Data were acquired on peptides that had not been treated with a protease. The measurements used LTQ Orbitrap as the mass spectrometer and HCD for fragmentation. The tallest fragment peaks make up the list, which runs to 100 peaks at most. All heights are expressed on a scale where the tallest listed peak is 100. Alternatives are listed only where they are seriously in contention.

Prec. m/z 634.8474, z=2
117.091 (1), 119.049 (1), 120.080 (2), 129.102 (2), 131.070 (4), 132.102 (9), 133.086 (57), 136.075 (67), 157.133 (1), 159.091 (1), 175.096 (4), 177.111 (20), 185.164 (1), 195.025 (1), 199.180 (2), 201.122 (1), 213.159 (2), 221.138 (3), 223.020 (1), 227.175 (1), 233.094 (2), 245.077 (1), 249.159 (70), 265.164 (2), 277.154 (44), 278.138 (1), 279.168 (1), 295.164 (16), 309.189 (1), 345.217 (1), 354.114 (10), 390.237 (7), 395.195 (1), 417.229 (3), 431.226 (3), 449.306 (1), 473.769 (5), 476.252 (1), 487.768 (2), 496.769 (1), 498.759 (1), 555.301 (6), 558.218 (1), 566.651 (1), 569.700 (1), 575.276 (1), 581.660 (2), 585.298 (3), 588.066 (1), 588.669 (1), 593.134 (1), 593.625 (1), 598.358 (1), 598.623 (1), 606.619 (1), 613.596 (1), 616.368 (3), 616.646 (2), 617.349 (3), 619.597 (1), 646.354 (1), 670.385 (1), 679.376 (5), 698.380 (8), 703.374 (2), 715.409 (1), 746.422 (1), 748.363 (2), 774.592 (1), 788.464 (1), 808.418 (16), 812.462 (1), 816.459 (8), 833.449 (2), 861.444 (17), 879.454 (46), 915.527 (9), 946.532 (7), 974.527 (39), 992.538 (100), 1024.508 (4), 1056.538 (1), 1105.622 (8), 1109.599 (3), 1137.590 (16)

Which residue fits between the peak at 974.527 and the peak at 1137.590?
A residue mass of 163.063, that of tyrosine (Y), matches the observed gap of 163.063.

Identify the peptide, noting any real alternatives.
YLLAERDLYL - 0.99

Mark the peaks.
132.10 = y1 | 136.08 = imm Y | 199.18 = internal-LL-CO | 227.18 = internal-LL | 249.16 = a2 | 277.15 = b2 | 295.16 = y2 | 390.24 = b3 | 431.23 = b7^2+ | 487.77 = b8^2+ | 496.77 = y8^2+ | 679.38 = y5 | 746.42 = b6 | 808.42 = y6 | 833.45 = a7 | 861.44 = b7 | 879.45 = y7 | 946.53 = a8 | 974.53 = b8 | 992.54 = y8 | 1105.62 = y9 | 1109.60 = a9 | 1137.59 = b9

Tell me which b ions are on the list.
b2, b3, b6, b7, b8 and b9.

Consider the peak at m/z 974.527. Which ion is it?
That peak, m/z 974.527, is b8: the first 8 residues (YLLAERDL), charge 1+.